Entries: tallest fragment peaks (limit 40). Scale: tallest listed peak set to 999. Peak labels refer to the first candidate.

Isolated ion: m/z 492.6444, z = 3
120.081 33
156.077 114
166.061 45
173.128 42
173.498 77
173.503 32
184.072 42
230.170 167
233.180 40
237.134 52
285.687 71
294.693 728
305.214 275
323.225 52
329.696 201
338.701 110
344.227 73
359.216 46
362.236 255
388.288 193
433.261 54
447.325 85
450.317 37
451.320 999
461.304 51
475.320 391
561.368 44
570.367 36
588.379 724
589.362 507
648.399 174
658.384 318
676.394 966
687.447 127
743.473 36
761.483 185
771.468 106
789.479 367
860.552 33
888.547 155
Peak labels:
VH internal: 237.134
y2++: 294.693
whole tag: 305.214
y3++: 344.227
b1: 362.236
a2: 447.325
y1: 451.320
b2: 475.320
a3: 561.368
y2-H2O: 570.367
y2: 588.379
b3: 589.362
a4: 648.399
b4-H2O: 658.384
b4: 676.394
y3: 687.447
a5: 761.483
b5-H2O: 771.468
b5: 789.479
a6: 860.552
b6: 888.547
Putative peptide: (tmtpro)-GLNSLVHK(tmtpro) (99%)
PTMs: a TMTpro tag on the N-terminus and a TMTpro tag on K8 | Monoisotopic mass: 1474.9117 Da | Intensity explained: 82% | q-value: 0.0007 | Neutral mass: 1474.911 Da

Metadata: The sample under study is from Rattus norvegicus. Conditions of this sample: material: whole brain. Proteins were subjected to digestion with trypsin. Instrument: Orbitrap Fusion, HCD.